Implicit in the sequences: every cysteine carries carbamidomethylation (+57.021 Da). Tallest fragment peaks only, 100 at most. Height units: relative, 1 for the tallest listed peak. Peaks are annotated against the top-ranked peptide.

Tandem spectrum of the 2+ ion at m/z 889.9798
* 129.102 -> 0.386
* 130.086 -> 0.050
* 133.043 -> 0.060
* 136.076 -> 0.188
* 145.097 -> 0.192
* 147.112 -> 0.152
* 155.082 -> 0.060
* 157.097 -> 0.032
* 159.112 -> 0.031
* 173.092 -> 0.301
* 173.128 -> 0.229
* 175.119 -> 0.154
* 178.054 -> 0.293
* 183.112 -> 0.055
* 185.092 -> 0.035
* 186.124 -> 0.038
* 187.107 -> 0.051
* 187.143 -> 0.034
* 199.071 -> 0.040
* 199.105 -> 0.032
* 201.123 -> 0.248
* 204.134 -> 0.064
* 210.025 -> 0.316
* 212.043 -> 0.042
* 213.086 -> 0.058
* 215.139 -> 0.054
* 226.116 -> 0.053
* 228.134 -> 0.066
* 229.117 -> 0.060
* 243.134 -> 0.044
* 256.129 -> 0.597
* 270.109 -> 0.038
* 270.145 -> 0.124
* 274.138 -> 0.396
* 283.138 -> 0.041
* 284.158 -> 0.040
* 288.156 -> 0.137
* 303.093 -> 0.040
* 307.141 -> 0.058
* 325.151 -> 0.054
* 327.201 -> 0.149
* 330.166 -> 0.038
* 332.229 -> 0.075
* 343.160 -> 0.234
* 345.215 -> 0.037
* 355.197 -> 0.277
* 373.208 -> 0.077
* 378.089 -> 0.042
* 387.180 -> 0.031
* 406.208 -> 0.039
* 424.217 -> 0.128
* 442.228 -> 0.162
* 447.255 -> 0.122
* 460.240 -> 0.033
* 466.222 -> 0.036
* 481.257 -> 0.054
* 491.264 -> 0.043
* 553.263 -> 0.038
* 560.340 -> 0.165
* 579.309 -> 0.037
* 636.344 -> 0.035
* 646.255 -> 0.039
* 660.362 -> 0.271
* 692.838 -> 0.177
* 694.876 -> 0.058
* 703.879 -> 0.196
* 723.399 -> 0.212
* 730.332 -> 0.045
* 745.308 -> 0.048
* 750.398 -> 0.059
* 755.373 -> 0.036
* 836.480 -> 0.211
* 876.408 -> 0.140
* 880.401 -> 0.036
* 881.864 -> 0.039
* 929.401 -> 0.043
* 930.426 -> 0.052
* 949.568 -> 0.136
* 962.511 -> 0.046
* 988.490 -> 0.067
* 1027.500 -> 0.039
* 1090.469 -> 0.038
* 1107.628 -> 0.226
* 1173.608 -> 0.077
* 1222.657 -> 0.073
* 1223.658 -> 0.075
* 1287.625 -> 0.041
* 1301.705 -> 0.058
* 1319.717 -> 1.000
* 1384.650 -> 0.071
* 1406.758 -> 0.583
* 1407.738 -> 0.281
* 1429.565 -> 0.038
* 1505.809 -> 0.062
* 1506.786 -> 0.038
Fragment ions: 1319.717 -> y12; 256.129 -> b3-H2O; 1406.758 -> y13; 274.138 -> b3; 129.102 -> y1-H2O; 173.092 -> b2; 355.197 -> b4-H2O; 660.362 -> y12++; 201.123 -> TV internal; 173.128 -> TV-CO internal; 1107.628 -> y10; 723.399 -> y6; 836.480 -> y7; 703.879 -> y13++; 145.097 -> a2; 136.076 -> Imm-Y; 560.340 -> y5; 442.228 -> b5-H2O; 147.112 -> y1; 288.156 -> TVS internal; 949.568 -> y8; 270.145 -> TVS-H2O internal; 447.255 -> y4; 373.208 -> b4; 332.229 -> y3; 1223.658 -> y11 13C; 1222.657 -> y11; 1505.809 -> y14; 229.117 -> ID internal; 155.082 -> b2-H2O; 213.086 -> PD internal; 1301.705 -> y12-H2O; 694.876 -> y13-H2O++; 183.112 -> TV-H2O internal; 215.139 -> TI internal; 187.107 -> VS internal; 130.086 -> y1-NH3; 284.158 -> VSP internal; 186.124 -> GK internal; 270.109 -> PDG internal; 345.215 -> a4; 185.092 -> SP internal; 187.143 -> TI-CO internal; 460.240 -> b5; 157.097 -> SP-CO internal; 159.112 -> VS-CO internal
Best hit: TATVSPDGTILYIDGKK (0.98)
Molecular formula: C79H131N19O27
Precursor error: -0.6 ppm
Share of listed intensity explained: 67%
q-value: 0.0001
Stretches of unproven order: T1-A2, G8-T9, G15-K16

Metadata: The study compares short-read, long-read and hybrid metagenomic assemblies for gene and protein prediction. For one human fecal sample from a healthy volunteer, metatranscriptomic and metaproteomic data were used to check the metagenome-based protein predictions. The single metaproteomic run is searched against the predicted protein databases. Experimental condition: organism: human gut metagenome; material: feces; clinical group: healthy; extract: protein fraction from sequential DNA/RNA/protein extraction, in-gel tryptic digest. The proteins were cleaved with trypsin. Acquired on Q Exactive HF.